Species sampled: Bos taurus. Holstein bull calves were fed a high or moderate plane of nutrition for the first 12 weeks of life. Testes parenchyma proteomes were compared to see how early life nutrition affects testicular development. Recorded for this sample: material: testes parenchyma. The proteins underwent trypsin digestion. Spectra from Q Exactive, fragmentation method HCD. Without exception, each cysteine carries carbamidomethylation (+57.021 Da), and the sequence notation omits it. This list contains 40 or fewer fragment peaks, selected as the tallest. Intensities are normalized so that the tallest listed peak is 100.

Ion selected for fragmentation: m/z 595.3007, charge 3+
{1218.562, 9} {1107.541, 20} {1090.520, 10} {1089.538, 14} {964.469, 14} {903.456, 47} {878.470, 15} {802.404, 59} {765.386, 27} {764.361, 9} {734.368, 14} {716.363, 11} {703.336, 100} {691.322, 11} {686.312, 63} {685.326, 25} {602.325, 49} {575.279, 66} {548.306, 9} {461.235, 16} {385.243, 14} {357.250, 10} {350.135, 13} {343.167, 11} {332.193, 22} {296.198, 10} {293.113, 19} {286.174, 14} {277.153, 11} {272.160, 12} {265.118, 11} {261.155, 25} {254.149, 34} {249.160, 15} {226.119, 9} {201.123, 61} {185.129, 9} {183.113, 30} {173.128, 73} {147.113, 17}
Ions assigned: [(147.11, "y1 +K"), (261.16, "y2 +N"), (332.19, "y3 +A"), (461.24, "y4 +E"), (575.28, "y5 +N"), (703.34, "y6 +Q"), (802.40, "y7 +V"), (903.46, "y8 +T"), (1107.54, "y10 +GF"), (201.12, "b2 +VT"), (272.16, "b3 +A"), (385.24, "b4 +L"), (548.31, "b5 +Y"), (734.37, "b7 +EG"), (685.33, "y6-18"), (686.31, "y6-17"), (343.17, "y6-18(2+)"), (1089.54, "y10-18"), (1090.52, "y10-17"), (691.32, "y12-18(2+)"), (183.11, "b2-18"), (254.15, "b3-18"), (716.36, "b7-18"), (964.47, "b9-18"), (173.13, "a2"), (357.25, "a4"), (185.13, "int AL"), (249.16, "int LY-28"), (265.12, "int YE-28"), (277.15, "int LY"), (286.17, "int TAL"), (293.11, "int YE"), (350.14, "int YEG")]
Best hit: VTALYEGFTVQNEANK
Assignment confidence: confident
Modified residues: none
Molecular formula: C79H122N20O27
Theoretical neutral mass: 1782.8788 Da
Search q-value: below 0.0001
Taxon: Bos taurus
Order taken from the database: V1-T2